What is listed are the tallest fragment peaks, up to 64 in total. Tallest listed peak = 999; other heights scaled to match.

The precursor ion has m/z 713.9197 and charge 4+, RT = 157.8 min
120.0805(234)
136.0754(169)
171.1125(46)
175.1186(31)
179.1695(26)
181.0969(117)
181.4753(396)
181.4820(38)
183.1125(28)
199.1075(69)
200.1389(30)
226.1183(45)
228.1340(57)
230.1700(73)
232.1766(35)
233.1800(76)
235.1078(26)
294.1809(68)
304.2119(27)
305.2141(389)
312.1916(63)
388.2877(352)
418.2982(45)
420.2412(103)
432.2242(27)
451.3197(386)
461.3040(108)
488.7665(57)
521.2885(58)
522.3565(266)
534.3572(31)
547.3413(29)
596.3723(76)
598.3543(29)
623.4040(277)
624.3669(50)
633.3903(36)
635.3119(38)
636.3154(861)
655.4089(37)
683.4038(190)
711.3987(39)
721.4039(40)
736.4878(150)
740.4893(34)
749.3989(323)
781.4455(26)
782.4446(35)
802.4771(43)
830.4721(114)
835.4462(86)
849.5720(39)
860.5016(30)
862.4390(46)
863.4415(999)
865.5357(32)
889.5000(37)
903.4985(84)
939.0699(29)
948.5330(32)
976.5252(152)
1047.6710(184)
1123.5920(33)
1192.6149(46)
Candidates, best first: {"(tmtpro)-DTDINIFSYK(tmtpro)PTLLTAK(tmtpro)": 0.99}
Mods: a TMTpro tag on the N-terminus, a TMTpro tag on K10 and a TMTpro tag on K17
Matched intensity: 76%
Backbone bonds with an ion: 14 of 16
Peak annotations: {"451.3197": "y1", "522.3565": "y2", "623.4040": "y3", "736.4878": "y4", "849.5720": "y5", "1047.6710": "y7", "740.4893": "y8(2+)", "865.5357": "y10(2+)", "939.0699": "y11(2+)", "420.2412": "b1", "521.2885": "b2", "636.3154": "b3", "749.3989": "b4", "863.4415": "b5", "976.5252": "b6", "1123.5920": "b7", "903.4985": "b10(2+)", "1192.6149": "b8-18", "721.4039": "a4", "835.4462": "a5", "948.5330": "a6", "171.1125": "PT-28 internal", "181.0969": "PT-18 internal", "199.1075": "PT internal", "200.1389": "IN-28 internal", "228.1340": "IN internal", "235.1078": "FS internal", "294.1809": "PTL-18 internal", "312.1916": "PTL internal", "596.3723": "YK(tmtpro) internal", "683.4038": "SYK(tmtpro) internal", "830.4721": "FSYK(tmtpro) internal", "120.0805": "imm. F", "136.0754": "imm. Y", "305.2141": "whole tag"}

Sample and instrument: The study covers Homo sapiens and Mus musculus. Urea lysis, reduction and alkylation, methanol-chloroform precipitation, Lys-C/trypsin digestion, TMTpro 16-plex labelling, high-pH reverse-phase fractionation into 20 pooled fractions, LC-MS/MS on an Orbitrap Eclipse. Experimental condition: run type: fraction series; material: hippocampus; tmt channels: wild type and Crbn knockout mice (4 each); fraction: 7. Protease: trypsin. How were the spectra acquired? On Orbitrap Eclipse, using HCD.